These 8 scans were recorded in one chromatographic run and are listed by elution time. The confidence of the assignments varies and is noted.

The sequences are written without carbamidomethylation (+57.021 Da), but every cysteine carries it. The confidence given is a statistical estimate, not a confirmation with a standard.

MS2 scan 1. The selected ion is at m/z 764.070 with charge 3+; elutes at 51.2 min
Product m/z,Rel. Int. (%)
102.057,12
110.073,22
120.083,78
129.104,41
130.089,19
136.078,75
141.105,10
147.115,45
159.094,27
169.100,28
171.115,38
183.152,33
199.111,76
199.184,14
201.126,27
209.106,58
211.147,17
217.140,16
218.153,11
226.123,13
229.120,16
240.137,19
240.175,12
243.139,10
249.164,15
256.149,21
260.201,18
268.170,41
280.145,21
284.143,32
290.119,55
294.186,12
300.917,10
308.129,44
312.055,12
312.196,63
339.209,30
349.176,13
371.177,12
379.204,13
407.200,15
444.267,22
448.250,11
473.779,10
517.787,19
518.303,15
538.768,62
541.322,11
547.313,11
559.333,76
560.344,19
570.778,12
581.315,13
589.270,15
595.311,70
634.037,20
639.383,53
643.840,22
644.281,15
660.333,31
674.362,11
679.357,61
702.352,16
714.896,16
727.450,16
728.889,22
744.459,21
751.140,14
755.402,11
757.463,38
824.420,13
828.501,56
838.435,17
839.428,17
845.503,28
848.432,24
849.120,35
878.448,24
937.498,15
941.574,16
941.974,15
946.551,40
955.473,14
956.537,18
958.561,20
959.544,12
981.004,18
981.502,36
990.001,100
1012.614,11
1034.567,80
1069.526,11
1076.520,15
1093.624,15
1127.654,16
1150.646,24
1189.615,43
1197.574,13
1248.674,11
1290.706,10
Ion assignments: 147.115 y1 +K, 260.201 y2 +L, 559.333 y4 +PW[Oxidation], 744.459 y6 +GK, 845.503 y7 +T, 946.551 y8 +T, 473.779 y8 2+, 1093.624 y9 +F, 547.313 y9 2+, 1150.646 y10 +G, 848.432 y16 2+, 990.001 y18 2+ +PW, 660.333 y18 3+, 199.111 b2 +TP, 312.196 b3 +I, 955.473 b9, 1197.574 b12 +NAG, 129.104 y1-H2O, 130.089 y1-NH3, 444.267 y3-H2O, 541.322 y4-H2O, 839.428 y16-H2O 2+, 981.004 y18-H2O 2+, 294.186 b3-H2O, 171.115 a2, 371.177 int(PWS), 407.200 int(GFTT), 581.315 int(PIPWS), 644.281 int(PWSSAD), 120.083 imm. F, 159.094 imm. W, 981.502 y18-H2O 2+ isotope
Putative IDs:
1. TPIPWSSADNAGFTTGKPW[Oxidation]LK (0.70)
2. another sequence or form (0.30)
Neutral mass: 2289.188 Da

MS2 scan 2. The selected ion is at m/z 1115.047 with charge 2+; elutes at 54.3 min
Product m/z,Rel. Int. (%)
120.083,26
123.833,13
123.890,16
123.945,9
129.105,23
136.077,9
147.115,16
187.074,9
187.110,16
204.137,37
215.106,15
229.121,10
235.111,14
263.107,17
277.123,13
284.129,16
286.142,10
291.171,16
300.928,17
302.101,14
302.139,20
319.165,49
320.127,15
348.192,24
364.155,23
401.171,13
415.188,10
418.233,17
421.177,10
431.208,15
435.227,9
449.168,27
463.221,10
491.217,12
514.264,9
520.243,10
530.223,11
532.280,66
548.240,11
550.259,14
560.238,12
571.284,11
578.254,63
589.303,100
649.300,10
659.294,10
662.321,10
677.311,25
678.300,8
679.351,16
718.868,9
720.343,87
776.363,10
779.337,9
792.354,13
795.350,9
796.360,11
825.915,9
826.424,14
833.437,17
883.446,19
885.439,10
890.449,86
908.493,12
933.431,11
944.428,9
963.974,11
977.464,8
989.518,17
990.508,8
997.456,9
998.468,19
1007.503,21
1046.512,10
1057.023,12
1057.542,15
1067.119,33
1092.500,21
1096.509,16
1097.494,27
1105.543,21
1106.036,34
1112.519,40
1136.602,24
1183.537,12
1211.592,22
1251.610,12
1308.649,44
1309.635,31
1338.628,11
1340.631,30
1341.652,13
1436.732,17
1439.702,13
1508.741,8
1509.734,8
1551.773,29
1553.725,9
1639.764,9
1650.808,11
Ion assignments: 147.115 y1 +K, 204.137 y2 +G, 291.171 y3 +S, 348.192 y4 +G, 435.227 y5 +S, 532.280 y6 +P, 589.303 y7 +G, 720.343 y8 +M, 833.437 y9 +I, 890.449 y10 +G, 989.518 y11 +V, 1136.602 y12 +F, 1251.610 y13 +D, 1308.649 y14 +G, 1436.732 y15 +K, 718.868 y15 2+, 1551.773 y16 +D, 1650.808 y17 +V, 825.915 y17 2+, 963.974 y19 2+ +FE, 1007.503 y20 2+ +S, 1057.023 y21 2+ +V, 215.106 b2 +DV, 302.139 b3 +S, 578.254 b5 +FE, 677.311 b6 +V, 792.354 b7 +D, 977.464 b9 +KG, 1092.500 b10 +D, 1338.628 b12 +FV, 1508.741 b14 +GI, 1639.764 b15 +M, 129.105 y1-H2O, 514.264 y6-H2O, 571.284 y7-H2O, 998.468 y20-H2O 2+, 284.129 b3-H2O, 560.238 b5-H2O, 659.294 b6-H2O, 187.110 a2, 550.259 a5, 1105.543 p-H2O 2+, 1106.036 p-NH3 2+, 229.121 int(EV), 235.111 int(SF), 263.107 int(DF), 277.123 int(FE), 320.127 int(GDF), 364.155 int(SFE), 491.217 int(FEVD), 120.083 imm. F, 1509.734 b14 isotope
Putative IDs:
1. DVSFEVDKGDFVGIMGPSGSGK as its M+1 isotope (0.99)
Matched intensity: 62% | Neutral mass: 2228.079 Da (M+1 peak) | Order not fixed by the main ion series: F4-E5

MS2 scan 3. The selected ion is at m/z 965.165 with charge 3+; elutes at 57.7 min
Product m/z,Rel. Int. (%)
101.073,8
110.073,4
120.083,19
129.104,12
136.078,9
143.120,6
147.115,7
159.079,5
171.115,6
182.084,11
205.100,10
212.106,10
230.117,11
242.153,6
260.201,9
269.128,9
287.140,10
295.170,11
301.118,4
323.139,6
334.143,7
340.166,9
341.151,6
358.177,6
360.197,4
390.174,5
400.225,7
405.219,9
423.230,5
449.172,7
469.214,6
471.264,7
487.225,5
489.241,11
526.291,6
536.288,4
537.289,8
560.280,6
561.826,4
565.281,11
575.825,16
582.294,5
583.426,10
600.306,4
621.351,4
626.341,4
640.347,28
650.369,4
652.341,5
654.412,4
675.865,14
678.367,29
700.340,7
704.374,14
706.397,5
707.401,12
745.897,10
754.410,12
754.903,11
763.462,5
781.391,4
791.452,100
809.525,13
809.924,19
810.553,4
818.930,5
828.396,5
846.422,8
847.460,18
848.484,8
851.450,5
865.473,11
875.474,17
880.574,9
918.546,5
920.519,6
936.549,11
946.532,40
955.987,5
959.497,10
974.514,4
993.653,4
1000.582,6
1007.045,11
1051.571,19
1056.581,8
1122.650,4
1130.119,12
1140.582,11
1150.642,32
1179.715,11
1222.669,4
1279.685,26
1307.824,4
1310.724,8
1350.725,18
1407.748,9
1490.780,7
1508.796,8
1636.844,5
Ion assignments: 147.115 y1 +K, 260.201 y2 +I, 583.426 y5 +PLI, 809.525 y7 +PE, 993.653 y9 +IA, 1179.715 y11 +GE, 654.412 y12 2+ +K, 1007.045 y18 2+, 1056.581 y19 2+ +V, 1130.119 y20 2+ +F, 205.100 b2 +FG, 334.143 b3 +E, 449.172 b4 +N[Deamidated], 129.104 y1-H2O, 101.073 imm. Q, 120.083 imm. F
Putative IDs:
1. FGEN[Deamidated]GQFVDDDNFVKGEIAPEPLIIK as its M+1 isotope (0.80)
2. FGENGQFVDDDNFVKGEIAPEPLIIK as its M+2 isotope (0.10)
Neutral mass: 2892.473 Da (M+1 peak)

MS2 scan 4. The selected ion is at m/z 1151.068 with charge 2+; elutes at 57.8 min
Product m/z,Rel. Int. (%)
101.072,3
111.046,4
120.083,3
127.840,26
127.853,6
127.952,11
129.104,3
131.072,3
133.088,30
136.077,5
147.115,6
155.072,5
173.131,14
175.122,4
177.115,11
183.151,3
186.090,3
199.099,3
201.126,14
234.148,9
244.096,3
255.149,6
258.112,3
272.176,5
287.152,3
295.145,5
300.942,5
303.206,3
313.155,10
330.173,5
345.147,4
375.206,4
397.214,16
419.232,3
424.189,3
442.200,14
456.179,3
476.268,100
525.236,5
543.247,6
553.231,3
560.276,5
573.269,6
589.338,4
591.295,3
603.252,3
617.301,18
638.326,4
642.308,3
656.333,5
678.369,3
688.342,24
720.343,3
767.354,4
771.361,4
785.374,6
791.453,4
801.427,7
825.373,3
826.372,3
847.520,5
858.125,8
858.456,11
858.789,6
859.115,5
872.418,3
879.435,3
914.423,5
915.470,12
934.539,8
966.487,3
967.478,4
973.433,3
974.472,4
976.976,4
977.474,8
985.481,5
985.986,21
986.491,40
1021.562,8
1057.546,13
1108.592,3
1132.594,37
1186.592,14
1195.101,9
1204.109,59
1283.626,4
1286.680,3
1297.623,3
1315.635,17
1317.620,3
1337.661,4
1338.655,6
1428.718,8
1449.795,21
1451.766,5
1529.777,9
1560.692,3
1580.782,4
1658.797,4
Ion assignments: 147.115 y1 +K, 234.148 y2 +S, 397.214 y3 +Y, 560.276 y4 +Y, 617.301 y5 +G, 688.342 y6 +A, 801.427 y7 +I, 915.470 y8 +N, 1057.546 y10 +AA, 1186.592 y11 +E, 1315.635 y12 +E, 1428.718 y13 +L, 1529.777 y14 +T, 1658.797 y15 +E, 985.986 y18 2+ +PSQ, 201.126 b2 +SL, 330.173 b3 +E, 771.361 b7, 872.418 b8 +T, 129.104 y1-H2O, 543.247 y4-NH3, 1297.623 y12-H2O, 976.976 y18-H2O 2+, 977.474 y18-NH3 2+, 967.478 b9-H2O, 173.131 a2, 295.145 int(PSQ-H2O), 313.155 int(PSQ), 345.147 int(SQE), 442.200 int(EPSQ), 656.333 int(PSQETL), 101.072 imm. Q, 136.077 imm. Y, 986.491 y18 2+ isotope
Putative IDs:
1. SLEPSQETLEEAANIAGYYSK as its M+1 isotope (0.99)
Matched intensity: 38% | Neutral mass: 2300.121 Da (M+1 peak) | Order not fixed by the main ion series: S1-L2, P4-Q6

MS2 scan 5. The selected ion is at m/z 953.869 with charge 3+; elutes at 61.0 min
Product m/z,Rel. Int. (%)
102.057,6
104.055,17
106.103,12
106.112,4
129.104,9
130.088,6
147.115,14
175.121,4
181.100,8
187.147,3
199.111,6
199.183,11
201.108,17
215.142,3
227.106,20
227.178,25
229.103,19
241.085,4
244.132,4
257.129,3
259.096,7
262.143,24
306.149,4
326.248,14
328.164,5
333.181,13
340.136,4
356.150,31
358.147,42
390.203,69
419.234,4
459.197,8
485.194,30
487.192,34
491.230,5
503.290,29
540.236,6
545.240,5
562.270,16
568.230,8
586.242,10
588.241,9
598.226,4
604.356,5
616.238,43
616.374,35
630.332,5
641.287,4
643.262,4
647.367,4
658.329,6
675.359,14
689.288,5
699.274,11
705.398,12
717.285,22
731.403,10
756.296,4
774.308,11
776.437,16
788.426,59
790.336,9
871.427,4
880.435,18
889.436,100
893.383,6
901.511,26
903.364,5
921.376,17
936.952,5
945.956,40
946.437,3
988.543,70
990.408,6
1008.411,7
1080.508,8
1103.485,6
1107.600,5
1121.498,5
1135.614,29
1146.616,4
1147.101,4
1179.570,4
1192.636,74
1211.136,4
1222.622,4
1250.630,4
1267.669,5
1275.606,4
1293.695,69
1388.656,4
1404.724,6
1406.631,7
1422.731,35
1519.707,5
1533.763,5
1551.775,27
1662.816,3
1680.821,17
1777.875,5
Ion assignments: 175.121 y1 +R, 604.356 y5, 705.398 y6 +T, 776.437 y7 +A, 1107.600 y10 +SML, 1222.622 y11 +D, 1422.731 y13 +SL, 1551.775 y14 +E, 1146.616 y21 2+, 1211.136 y22 2+ +E, 1267.669 y23 2+ +L, 227.178 b2 +LL, 326.248 b3 +V, 1293.695 b24 2+, 1404.724 y13-H2O, 1533.763 y14-H2O, 1777.875 y16-NH3, 889.436 y16-NH3 2+, 199.183 a2, 102.057 imm. E, 104.055 imm. M
Putative IDs:
1. LLVLEN[Deamidated]GVIIKDESLDSMLATTQTVR (0.85)
2. another sequence or form (0.15)
Matched intensity: 25% | Neutral mass: 2858.585 Da | Order not fixed by the main ion series: N6-D12, S14-L15, S17-L19, T22-T24

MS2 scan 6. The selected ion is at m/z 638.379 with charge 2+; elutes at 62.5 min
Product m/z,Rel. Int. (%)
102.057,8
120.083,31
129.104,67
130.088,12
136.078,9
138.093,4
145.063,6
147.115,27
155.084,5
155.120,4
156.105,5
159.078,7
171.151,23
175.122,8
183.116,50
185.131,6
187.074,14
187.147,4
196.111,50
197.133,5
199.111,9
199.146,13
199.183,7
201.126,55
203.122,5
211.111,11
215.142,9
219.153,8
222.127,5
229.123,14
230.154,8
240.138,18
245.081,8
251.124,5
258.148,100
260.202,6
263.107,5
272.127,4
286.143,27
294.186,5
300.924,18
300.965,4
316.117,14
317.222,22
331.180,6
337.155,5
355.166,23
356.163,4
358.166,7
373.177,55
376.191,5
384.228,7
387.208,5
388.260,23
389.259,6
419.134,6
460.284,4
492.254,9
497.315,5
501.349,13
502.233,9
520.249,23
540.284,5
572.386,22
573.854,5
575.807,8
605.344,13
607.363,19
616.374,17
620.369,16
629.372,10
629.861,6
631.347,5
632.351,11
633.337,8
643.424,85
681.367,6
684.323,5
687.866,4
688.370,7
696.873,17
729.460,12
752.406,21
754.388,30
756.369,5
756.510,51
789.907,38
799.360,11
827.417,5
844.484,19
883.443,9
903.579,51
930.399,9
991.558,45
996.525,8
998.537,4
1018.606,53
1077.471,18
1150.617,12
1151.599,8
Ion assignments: 147.115 y1 +K, 260.202 y2 +L, 317.222 y3 +G, 388.260 y4 +A, 501.349 y5 +L, 572.386 y6 +A, 643.424 y7 +A, 756.510 y8 +I, 903.579 y9 +F, 1018.606 y10 +D, 573.854 y11 2+ +K, 258.148 b2 +[Formyl]-TK, 373.177 b3 +D, 520.249 b4 +F, 633.337 b5 +I, 129.104 y1-H2O, 130.088 y1-NH3, 240.138 b2-H2O, 355.166 b3-H2O, 502.233 b4-H2O, 998.537 b10-H2O, 102.057 a1, 230.154 a2, 492.254 a4, 629.372 p-H2O 2+, 629.861 p-NH3 2+, 185.131 int(IA), 263.107 int(DF), 376.191 int(DFI), 120.083 imm. F
Putative IDs:
1. [Formyl]-TKDFIAALAGLK (0.60)
2. TK[Formyl]DFIAALAGLK (0.25)
3. another sequence or form (0.15)
Neutral mass: 1274.743 Da

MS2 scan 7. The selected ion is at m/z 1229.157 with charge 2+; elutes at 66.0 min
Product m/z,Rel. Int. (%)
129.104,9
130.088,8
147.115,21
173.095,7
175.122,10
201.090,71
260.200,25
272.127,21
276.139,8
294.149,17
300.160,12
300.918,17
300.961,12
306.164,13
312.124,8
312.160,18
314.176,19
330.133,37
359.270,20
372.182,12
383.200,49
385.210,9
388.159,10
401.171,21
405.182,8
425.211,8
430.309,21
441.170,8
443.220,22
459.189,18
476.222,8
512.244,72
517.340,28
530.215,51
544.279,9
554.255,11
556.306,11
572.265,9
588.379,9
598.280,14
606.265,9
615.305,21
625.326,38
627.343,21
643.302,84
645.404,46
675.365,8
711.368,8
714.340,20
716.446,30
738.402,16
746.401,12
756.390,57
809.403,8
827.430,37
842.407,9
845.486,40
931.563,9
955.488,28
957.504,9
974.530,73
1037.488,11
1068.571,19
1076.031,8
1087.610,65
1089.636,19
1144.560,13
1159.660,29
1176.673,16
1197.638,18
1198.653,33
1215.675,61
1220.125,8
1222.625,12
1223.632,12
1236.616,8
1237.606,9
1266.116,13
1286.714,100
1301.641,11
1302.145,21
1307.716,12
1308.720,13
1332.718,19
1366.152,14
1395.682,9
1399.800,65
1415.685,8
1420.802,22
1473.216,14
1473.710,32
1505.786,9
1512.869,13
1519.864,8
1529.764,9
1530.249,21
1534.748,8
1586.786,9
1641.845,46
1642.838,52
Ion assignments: 147.115 y1 +K, 359.270 y3 +IV, 430.309 y4 +A, 931.563 y9, 1089.636 y11 +GT, 1176.673 y12 +S, 1307.716 y13 +M, 1420.802 y14 +L, 1519.864 y15 +V, 276.139 b2 +QF, 405.182 b3 +E, 476.222 b4 +A, 129.104 y1-H2O, 130.088 y1-NH3, 1159.660 y12-NH3, 388.159 b3-NH3, 459.189 b4-NH3, 606.265 b5-NH3, 1220.125 p-NH3 2+, 1308.720 y13 isotope
Putative IDs:
1. QFEAFGADAVLMSGTGPTVFAIVK as its M+1 isotope (0.90)
Matched intensity: 12% | Neutral mass: 2456.299 Da (M+1 peak) | Order not fixed by the main ion series: Q1-F2, F5-A9, G14-T15, G16-F20, I22-V23

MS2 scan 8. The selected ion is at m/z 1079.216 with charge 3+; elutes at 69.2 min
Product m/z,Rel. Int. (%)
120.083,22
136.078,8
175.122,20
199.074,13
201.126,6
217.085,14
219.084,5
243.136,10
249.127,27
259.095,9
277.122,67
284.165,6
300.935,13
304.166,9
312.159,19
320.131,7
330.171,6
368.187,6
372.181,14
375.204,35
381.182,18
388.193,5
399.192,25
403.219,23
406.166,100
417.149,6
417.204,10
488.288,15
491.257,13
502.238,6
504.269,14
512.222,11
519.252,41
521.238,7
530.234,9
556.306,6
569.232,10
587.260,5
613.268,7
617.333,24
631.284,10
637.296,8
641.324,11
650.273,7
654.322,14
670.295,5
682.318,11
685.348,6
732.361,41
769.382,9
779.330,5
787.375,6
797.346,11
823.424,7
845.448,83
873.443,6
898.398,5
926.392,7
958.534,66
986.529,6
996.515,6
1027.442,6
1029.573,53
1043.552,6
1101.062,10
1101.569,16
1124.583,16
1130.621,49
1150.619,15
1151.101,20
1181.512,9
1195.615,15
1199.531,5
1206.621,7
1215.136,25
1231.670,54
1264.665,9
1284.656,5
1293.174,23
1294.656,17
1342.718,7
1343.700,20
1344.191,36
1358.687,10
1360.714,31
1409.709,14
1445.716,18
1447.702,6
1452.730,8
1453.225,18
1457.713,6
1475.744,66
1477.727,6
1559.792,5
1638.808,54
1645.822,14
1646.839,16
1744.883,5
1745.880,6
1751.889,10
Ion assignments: 175.122 y1 +R, 403.219 y3 +PM, 504.269 y4 +T, 641.324 y5 +H, 769.382 y6 +Q, 996.515 y8 +NL, 1124.583 y10 +GA, 1195.615 y11 +A, 1358.687 y12 +Y, 1445.716 y13 +S, 1645.822 y15 +SL, 823.424 y15 2+, 1744.883 y16 +V, 1043.552 y19 2+ +DLL, 1101.062 y20 2+ +D, 1150.619 y21 2+ +V, 1215.136 y22 2+ +E, 1264.665 y23 2+ +V, 1293.174 y24 2+ +G, 1343.700 y25 2+ +T, 1452.730 y27 2+ +SM, 217.085 b2 +ES, 330.171 b3 +I, 417.204 b4 +S, 1206.621 y22-NH3 2+, 1284.656 y24-NH3 2+, 199.074 b2-H2O, 312.159 b3-H2O, 399.192 b4-H2O, 530.234 b5-H2O, 631.284 b6-H2O, 787.375 b8-H2O, 320.131 int(SMT), 136.078 imm. Y, 1101.569 y20 2+ isotope, 1344.191 y25 2+ isotope, 1453.225 y27 2+ isotope, 1646.839 y15 isotope, 1745.880 y16 isotope
Putative IDs:
1. ESISMTGVEVDDLLVSLSYAGANLQHTPMR as its M+2 isotope (0.99)
Matched intensity: 30% | Neutral mass: 3234.626 Da (M+2 peak) | Order not fixed by the main ion series: E1-S2, D12-L14, S16-L17, G21-A22, N23-L24, P28-M29

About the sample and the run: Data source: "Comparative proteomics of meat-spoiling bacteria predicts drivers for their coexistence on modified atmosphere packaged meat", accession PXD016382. Recorded for this sample: material: bacterial cells; medium: meat simulation medium; time: exponential growth phase. The peptides come from proteins digested with trypsin. Spectra were acquired by HCD fragmentation; the instrument was Q Exactive HF-X.